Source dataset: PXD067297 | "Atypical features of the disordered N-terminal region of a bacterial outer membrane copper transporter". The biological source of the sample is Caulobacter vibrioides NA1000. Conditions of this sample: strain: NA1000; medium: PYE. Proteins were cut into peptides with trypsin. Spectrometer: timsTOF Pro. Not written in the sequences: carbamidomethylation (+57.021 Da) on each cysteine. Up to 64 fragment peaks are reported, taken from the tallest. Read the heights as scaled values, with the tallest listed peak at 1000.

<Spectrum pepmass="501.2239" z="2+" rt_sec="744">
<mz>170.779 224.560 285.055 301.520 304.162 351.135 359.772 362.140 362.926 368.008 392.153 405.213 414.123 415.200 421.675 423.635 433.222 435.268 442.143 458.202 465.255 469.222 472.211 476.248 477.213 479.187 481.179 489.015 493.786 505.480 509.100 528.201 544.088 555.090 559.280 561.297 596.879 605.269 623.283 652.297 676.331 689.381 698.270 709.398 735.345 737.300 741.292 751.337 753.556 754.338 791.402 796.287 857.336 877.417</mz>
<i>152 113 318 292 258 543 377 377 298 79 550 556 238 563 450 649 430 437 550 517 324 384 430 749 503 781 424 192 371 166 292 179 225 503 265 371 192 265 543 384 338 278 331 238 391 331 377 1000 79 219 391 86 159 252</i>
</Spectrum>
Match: SYQM(ox)ATER (prob. 99%)
Elemental formula: C40H64N12O16S
Calculated mass: 1000.4284 Da
Mass error: +4.8 ppm
Intensity explained: 24%
Bonds covered: 5 of 7
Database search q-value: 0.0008
Protein: Glycosyltransferase (CCNA_00466, A0A0H3C5G9)
Protein positions: 383-390
Species: Caulobacter vibrioides
Neutral mass: 1000.433 Da
Peak identities:
y2 304.16
y3 405.21
y4 476.25
y5 623.28
y6 751.34
b6 698.27
y5-CH4SO 559.28
y5-H2O 605.27
b3-NH3 362.14
precursor-CH4SO^2+ 469.22